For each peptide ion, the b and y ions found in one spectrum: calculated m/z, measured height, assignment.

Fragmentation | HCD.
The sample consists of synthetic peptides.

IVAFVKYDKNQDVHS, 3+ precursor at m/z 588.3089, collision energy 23
213.1598 25.00 (b2)
284.1969 4.17 (b3)
342.1772 8.33 (y3)
617.2966 4.17 (y10++)
666.8307 8.33 (y11++)
711.3748 8.33 (b12++)
740.3650 12.50 (y12++)
775.8835 100.00 (y13++)
825.4177 12.50 (y14++)

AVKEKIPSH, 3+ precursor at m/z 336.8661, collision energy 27
156.0768 93.99 (y1)
170.5844 17.00 (y3++)
171.1128 13.00 (b2)
243.1088 31.01 (y2)
335.2183 13.00 (b6++)
340.1616 100.00 (y3)
419.7427 31.01 (y7++)
428.2504 18.99 (b4)
453.2456 5.00 (y4)
469.2769 11.00 (y8++)
556.3453 15.00 (b5)
581.3406 4.00 (y5)
669.4294 4.00 (b6)
710.3832 11.00 (y6)

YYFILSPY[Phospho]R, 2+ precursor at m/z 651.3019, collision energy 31
175.1190 9.00 (y1)
327.1339 83.01 (b2)
418.1486 1.00 (y2)
474.2024 42.99 (b3)
515.2014 29.00 (y3)
587.2864 6.00 (b4)
602.2334 99.02 (y4)
715.3174 100.00 (y5)
828.4016 54.98 (y6)
975.4700 77.00 (y7)
1138.5333 6.00 (y8)

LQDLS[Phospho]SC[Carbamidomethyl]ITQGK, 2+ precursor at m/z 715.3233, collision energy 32
147.1128 37.99 (y1)
204.1343 56.01 (y2)
242.1499 91.99 (b2)
332.1928 37.99 (y3)
357.1768 97.02 (b3)
433.2405 100.00 (y4)
470.2609 6.00 (b4)
546.3246 24.00 (y5)
706.3552 37.01 (y6)
793.3873 37.99 (y7)
960.3856 23.00 (y8)
1073.4697 20.00 (y9)
1188.4966 36.01 (y10)

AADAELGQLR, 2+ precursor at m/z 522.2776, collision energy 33
143.0815 39.99 (b2)
175.1190 40.99 (y1)
258.1085 58.98 (b3)
288.2030 9.00 (y2)
329.1456 11.00 (b4)
416.2616 5.00 (y3)
458.1881 10.00 (b5)
473.2831 93.99 (y4)
586.3671 100.00 (y5)
715.4097 70.02 (y6)
786.4468 49.00 (y7)
901.4738 68.99 (y8)
972.5109 6.00 (y9)

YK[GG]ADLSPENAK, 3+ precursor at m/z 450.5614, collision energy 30
136.0744 13.00 (immonium Y)
147.1128 6.00 (y1)
218.1499 5.00 (y2)
279.6477 47.00 (y5++)
296.6399 1.00 (b4++)
323.1638 6.00 (y6++)
332.1928 16.00 (y3)
396.6980 3.00 (b6++)
406.2085 6.00 (b2)
461.2354 17.00 (y4)
477.2456 3.00 (b3)
558.2882 100.00 (y5)
592.2725 16.00 (b4)
645.3203 12.00 (y6)
705.3566 27.00 (b5)
758.4043 1.00 (y7)
792.3887 3.00 (b6)

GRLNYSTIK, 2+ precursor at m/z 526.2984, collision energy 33
147.1128 68.99 (y1)
214.1299 4.00 (b2)
260.1969 25.00 (y2)
327.2139 3.00 (b3)
361.2445 5.00 (y3)
441.2568 13.00 (b4)
604.3202 22.00 (b5)
611.3399 6.00 (y5)
691.3522 21.00 (b6)
792.3999 100.00 (b7)
838.4669 6.00 (y7)
905.4839 30.00 (b8)

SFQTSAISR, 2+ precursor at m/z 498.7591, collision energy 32
175.1190 10.00 (y1)
235.1077 28.00 (b2)
262.1510 24.00 (y2)
267.1557 2.00 (y5++)
363.1663 7.00 (b3)
375.2350 16.00 (y3)
381.7089 3.00 (y7++)
446.2722 18.01 (y4)
464.2140 3.00 (b4)
533.3042 48.00 (y5)
634.3519 100.00 (y6)
762.4105 71.00 (y7)